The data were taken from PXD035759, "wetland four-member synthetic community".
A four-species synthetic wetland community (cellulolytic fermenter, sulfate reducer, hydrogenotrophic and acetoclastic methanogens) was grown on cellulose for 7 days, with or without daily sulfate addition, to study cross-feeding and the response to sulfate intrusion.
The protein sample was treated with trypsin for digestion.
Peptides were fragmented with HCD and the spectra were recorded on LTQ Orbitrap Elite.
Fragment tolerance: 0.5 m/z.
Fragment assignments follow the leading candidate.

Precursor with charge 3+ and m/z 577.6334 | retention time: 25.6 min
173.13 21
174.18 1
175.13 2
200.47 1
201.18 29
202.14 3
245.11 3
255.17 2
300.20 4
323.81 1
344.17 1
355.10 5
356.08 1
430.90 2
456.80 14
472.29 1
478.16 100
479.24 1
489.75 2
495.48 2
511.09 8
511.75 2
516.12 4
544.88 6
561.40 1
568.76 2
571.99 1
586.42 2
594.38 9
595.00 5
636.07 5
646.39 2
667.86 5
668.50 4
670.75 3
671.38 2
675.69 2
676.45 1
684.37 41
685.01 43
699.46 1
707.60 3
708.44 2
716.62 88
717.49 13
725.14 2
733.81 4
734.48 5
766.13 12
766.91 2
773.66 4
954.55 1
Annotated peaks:
a2: 173.13
y1: 175.13
b2: 201.18
b3: 300.20
y12+++: 478.16
y13+++: 511.09
y9++: 544.88
y10++: 594.38
y11++: 667.86
y12++: 716.62
y13++: 766.13
Rank 1: SLVPM(ox)VVEQTNRGER
Chance of being right: 99%
Modifications: oxidation on M5
Monoisotopic mass: 1729.8781 Da
Precursor error: +0.1 ppm
Backbone bonds with an ion: 6 of 14
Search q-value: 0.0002
Organism: Ruminiclostridium cellulolyticum
Observed mass: 1729.878 Da
Stretches of unproven order: S1-L2, V7-E14